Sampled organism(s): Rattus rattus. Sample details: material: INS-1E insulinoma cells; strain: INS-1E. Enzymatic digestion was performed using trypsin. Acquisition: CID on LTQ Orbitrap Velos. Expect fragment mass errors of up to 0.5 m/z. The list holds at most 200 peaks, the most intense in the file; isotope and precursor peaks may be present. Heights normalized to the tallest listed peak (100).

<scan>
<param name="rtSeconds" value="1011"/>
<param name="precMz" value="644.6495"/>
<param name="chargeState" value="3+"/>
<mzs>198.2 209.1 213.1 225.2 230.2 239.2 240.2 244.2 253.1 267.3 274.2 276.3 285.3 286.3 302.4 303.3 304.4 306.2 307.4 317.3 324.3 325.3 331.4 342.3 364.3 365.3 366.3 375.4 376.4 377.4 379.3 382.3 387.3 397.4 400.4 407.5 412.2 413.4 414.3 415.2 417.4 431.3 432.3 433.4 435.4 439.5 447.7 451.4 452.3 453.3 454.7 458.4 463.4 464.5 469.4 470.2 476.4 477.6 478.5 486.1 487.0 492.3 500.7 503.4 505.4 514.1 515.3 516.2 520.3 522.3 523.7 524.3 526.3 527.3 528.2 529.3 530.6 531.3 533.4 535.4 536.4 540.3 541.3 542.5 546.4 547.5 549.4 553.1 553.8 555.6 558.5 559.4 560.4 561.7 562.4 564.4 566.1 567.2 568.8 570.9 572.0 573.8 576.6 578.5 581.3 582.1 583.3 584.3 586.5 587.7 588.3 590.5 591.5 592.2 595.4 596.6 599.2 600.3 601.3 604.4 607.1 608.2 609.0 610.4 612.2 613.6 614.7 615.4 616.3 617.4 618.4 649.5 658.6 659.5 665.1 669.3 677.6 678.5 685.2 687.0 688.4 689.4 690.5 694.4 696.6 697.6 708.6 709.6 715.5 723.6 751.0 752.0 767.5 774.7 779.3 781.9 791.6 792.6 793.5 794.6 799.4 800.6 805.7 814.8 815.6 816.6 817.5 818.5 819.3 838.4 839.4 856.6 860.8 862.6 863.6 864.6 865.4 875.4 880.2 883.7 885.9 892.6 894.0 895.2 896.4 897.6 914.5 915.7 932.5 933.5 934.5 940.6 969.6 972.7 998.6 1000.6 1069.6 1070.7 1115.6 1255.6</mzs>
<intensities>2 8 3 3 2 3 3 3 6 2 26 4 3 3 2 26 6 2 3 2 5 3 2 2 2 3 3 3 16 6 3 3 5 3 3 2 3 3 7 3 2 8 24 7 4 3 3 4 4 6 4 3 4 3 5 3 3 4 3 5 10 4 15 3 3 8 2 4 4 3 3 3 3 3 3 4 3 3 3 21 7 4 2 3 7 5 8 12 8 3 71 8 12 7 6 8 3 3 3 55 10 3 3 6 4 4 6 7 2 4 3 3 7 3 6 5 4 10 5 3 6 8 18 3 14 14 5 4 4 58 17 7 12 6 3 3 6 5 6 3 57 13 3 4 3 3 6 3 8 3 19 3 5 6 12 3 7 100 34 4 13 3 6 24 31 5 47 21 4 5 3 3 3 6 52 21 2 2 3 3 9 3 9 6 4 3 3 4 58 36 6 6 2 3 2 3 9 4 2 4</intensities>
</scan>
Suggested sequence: (+304.21)-ASTLDAHDEAGGAEQR [almost certain, 99%]
Calculated monoisotopic mass: 1930.9288 Da
Neutral mass: 1930.927 Da
Stretches of unproven order: Q15-R16
Peak annotations:
ion	m/z
y2+	303.3
y3+	432.3
y4+	503.4
y5+	560.4
y6+	617.4
y7+	688.4
y8+	817.5
y9+	932.5
y10+	1069.6
y10++	535.4
y11++	570.9
y12+	1255.6
y15++	779.3
b1+	376.4
b2+	463.4
b3+	564.4
b4+	677.6
b5+	792.6
b6+	863.6
b7+	1000.6
b7++	500.7
b8+	1115.6
b8++	558.5
b10++	658.6
b12++	715.5
b13++	751.0
b14++	815.6
y6-NH3+	600.3
b1+ isotope	377.4
y3+ isotope	433.4
y6+ isotope	618.4
y7+ isotope	689.4
b5+ isotope	793.5
y8+ isotope	818.5
b6+ isotope	864.6
y9+ isotope	933.5
y10+ isotope	1070.7